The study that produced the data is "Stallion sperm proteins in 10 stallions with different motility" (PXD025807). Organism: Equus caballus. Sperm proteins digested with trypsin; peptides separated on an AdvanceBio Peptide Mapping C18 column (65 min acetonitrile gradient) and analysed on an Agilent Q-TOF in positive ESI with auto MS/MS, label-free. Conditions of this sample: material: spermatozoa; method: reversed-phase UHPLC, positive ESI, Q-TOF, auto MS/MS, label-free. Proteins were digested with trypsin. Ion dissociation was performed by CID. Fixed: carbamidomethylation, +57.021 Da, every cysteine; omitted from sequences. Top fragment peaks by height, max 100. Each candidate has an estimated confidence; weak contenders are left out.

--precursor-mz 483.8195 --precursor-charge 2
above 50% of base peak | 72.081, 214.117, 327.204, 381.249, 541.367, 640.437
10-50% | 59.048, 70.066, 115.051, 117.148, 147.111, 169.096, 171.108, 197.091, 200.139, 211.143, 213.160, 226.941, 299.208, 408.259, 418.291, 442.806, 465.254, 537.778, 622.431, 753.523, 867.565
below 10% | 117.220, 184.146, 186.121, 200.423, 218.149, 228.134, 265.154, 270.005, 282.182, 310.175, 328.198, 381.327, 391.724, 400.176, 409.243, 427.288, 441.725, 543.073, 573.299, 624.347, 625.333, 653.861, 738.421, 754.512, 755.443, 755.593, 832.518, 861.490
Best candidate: VNIVPLIAK, uncertain, 50% or VNIVPILAK, uncertain, 50%
Measured neutral mass: 965.624 Da
Fragment assignments (first sequence):
* 147.111 = y1
* 218.149 = y2
* 541.367 = y5
* 640.437 = y6
* 753.523 = y7
* 867.565 = y8
* 214.117 = b2
* 327.204 = b3
* 200.139 = y2-H2O
* 427.288 = y4-NH3
* 197.091 = b2-NH3
* 310.175 = b3-NH3
* 408.259 = b4-H2O
* 409.243 = b4-NH3
* 186.121 = a2
* 299.208 = a3
* 211.143 = int. PL
* 213.160 = int. IV
* 228.134 = int. NI
* 70.066 = P immonium
* 72.081 = V immonium